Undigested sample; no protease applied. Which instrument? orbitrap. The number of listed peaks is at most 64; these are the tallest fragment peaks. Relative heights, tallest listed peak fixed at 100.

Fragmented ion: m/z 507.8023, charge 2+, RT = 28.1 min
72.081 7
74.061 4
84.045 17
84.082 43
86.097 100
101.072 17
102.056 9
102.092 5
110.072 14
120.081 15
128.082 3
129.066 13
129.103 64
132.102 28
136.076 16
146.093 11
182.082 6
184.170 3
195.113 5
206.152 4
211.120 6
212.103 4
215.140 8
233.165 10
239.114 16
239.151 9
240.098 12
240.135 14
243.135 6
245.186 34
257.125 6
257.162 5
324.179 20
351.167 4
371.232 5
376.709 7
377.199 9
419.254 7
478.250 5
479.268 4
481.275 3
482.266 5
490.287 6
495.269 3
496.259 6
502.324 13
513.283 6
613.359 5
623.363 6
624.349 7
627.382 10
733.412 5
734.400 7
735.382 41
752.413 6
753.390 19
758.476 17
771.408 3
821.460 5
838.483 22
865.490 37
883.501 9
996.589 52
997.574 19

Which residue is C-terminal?
L/I = leucine or isoleucine.

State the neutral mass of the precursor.
Take the m/z, subtract 1.00728, multiply what remains by 2, and you get 1013.590 Da.

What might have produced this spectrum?
QQKQKELL
Chance of being right: 95%

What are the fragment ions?
- 86.10: imm. L/I
- 84.08: imm. K-NH3
- 865.49: b7-H2O
- 245.19: y2
- 132.10: y1
- 753.39: b6-NH3
- 758.48: y6
- 101.07: a1
- 84.05: imm. E-H2O
- 239.11: b2-H2O
- 502.32: y4
- 240.10: b2-NH3
- 883.50: b7
- 102.06: imm. E
- 377.20: b6-NH3++
- 215.14: int(EL-CO)
- 376.71: b6-H2O++
- 624.35: b5-NH3
- 752.41: b6-H2O
- 243.14: int(EL)
- 513.28: b4
- 257.13: b2
- 623.36: b5-H2O
- 257.16: int(QK)
- 371.23: y6-NH3++
- 613.36: y5-NH3
- 495.27: b4-H2O

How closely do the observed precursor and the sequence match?
Against the calculated m/z of 507.8007, the error is +3.1 ppm.

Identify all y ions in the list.
y1, y2, y4 and y6.

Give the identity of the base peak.
mz=86.097; ion=imm. L/I; description=the immonium ion of leucine or isoleucine